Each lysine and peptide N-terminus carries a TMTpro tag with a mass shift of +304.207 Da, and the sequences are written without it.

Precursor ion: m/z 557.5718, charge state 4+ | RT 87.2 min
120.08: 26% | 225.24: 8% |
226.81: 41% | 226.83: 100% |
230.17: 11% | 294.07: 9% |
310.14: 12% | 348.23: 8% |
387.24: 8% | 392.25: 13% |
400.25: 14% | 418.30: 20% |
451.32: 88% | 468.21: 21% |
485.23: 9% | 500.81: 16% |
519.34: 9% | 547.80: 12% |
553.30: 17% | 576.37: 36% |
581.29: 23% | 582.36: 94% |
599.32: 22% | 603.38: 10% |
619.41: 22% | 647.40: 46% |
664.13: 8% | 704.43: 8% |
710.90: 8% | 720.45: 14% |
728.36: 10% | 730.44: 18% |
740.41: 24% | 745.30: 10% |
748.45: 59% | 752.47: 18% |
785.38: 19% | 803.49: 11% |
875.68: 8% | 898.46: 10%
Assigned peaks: 451.32 is y1 +K; 582.36 is y2 +M; 348.23 is y3++ +I; 752.47 is y4 +G; 740.41 is y11++; 418.30 is b1 +L; 519.34 is b2 +T; 576.37 is b3 +G; 647.40 is b4 +A; 748.45 is b5 +T; 730.44 is b5-H2O; 619.41 is a4; 720.45 is a5; 310.14 is int PPD; 468.21 is int PPDTG; 581.29 is int PPDTGI; 120.08 is immonium F
First choice: LTGATPPDTGIFGIMK
ID confidence: very strong
PTMs: only the fixed ones | Monoisotopic mass: 2226.2579 Da | Precursor mass error: +0.1 ppm | Backbone bonds with an ion: 9 of 15 | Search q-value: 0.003 | Precursor neutral mass: 2226.258 Da

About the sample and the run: Digest: trypsin. Instrument used: Orbitrap Fusion Lumos.